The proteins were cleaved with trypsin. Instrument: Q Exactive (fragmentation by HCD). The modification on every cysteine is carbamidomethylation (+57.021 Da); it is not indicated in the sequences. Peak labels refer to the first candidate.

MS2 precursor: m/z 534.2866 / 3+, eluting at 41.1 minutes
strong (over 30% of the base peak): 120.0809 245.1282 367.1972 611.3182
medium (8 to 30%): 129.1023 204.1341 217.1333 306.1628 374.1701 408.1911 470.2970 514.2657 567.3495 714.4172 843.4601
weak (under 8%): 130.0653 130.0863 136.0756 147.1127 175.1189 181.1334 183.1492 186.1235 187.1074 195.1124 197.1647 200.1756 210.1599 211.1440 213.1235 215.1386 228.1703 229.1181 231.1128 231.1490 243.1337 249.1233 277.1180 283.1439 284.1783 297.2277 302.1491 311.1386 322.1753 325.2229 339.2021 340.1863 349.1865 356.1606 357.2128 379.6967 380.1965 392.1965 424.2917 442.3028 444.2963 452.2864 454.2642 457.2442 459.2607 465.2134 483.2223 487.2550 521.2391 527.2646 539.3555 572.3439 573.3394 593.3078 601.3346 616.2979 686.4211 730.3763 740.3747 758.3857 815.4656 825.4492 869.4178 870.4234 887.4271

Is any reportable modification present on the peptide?
No modifications to list.

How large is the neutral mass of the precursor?
Taking the proton mass 1.00728 off the m/z and then multiplying by 3 gives 1599.838 Da.

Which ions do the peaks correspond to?
mz,ion
147.1127,y1
204.1341,y2
367.1972,y3
514.2657,y4
611.3182,y5
306.1628,y5++
758.3857,y6
379.6967,y6++
887.4271,y7
228.1703,b2
357.2128,b3
470.2970,b4
567.3495,b5
284.1783,b5++
714.4172,b6
843.4601,b7
129.1023,y1-H2O
130.0863,y1-NH3
186.1235,y2-H2O
187.1074,y2-NH3
349.1865,y3-H2O
249.1233,y4-NH3++
869.4178,y7-H2O
210.1599,b2-H2O
211.1440,b2-NH3
339.2021,b3-H2O
340.1863,b3-NH3
452.2864,b4-H2O
825.4492,b7-H2O
487.2550,b8-NH3++
200.1756,a2
442.3028,a4
539.3555,a5
686.4211,a6
815.4656,a7
215.1386,EL-CO internal
217.1333,PF-CO internal
229.1181,VE internal
243.1337,EL internal
245.1282,PF internal
277.1180,FE internal
283.1439,FY-CO internal
311.1386,FY internal
356.1606,PFE-H2O internal
374.1701,PFE internal
392.1965,FPF internal
408.1911,PFY internal
465.2134,PFYG internal
521.2391,PFEF internal
120.0809,F immonium
136.0756,Y immonium
870.4234,y7-H2O M+1

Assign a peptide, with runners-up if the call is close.
KVELPFEFPFYGK, 99%